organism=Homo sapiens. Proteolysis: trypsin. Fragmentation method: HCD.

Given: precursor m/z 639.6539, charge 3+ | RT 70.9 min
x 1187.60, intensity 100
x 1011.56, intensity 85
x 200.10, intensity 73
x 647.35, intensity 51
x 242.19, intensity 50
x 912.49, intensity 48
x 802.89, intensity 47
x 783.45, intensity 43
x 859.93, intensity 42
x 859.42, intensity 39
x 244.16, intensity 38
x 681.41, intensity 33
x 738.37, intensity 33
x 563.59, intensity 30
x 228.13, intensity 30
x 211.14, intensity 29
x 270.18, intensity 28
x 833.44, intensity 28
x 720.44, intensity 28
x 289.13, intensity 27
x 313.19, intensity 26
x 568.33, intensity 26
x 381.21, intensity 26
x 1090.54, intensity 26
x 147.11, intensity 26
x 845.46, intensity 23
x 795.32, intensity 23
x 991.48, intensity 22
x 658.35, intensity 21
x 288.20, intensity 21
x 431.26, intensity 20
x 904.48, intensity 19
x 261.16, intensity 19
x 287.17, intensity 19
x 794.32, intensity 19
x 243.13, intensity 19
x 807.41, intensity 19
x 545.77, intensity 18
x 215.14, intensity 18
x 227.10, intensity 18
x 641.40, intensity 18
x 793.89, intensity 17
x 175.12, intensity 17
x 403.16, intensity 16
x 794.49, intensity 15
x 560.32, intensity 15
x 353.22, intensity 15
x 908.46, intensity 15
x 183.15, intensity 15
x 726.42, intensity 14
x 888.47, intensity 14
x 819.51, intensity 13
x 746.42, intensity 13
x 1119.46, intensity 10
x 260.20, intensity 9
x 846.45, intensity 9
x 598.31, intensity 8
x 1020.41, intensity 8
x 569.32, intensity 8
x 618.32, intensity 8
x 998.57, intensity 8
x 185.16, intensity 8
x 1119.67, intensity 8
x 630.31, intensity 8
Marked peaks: [(147.11, "y_1 +K"), (244.16, "y_2 +P"), (647.35, "y_5 +FQQ"), (746.42, "y_6 +V"), (833.44, "y_7 +S"), (904.48, "y_8 +A"), (1090.54, "y_10 +GE"), (545.77, "y_10++"), (1187.60, "y_11 +P"), (658.35, "y_12++ +K"), (738.37, "y_13++ +C[Carbamidomethyl]"), (802.89, "y_14++ +E"), (859.42, "y_15++ +L"), (200.10, "b_2 +[Carbamyl]-GV"), (313.19, "b_3 +L"), (793.89, "y_14-H2O++"), (403.16, "int. LEC[Carbamidomethyl]")]
ID: [Carbamyl]-GVLEC[Carbamidomethyl]KPGEASVFQQPK
Estimated confidence: high, 99%
Chemical formula: C83H133N23O27S
Precursor mass error: -3.3 ppm
Backbone bonds with an ion: 12 of 16
Source protein: Exocyst complex component 2 (EXOC2, Q96KP1)
Residues: 634-650
Observed mass: 1915.940 Da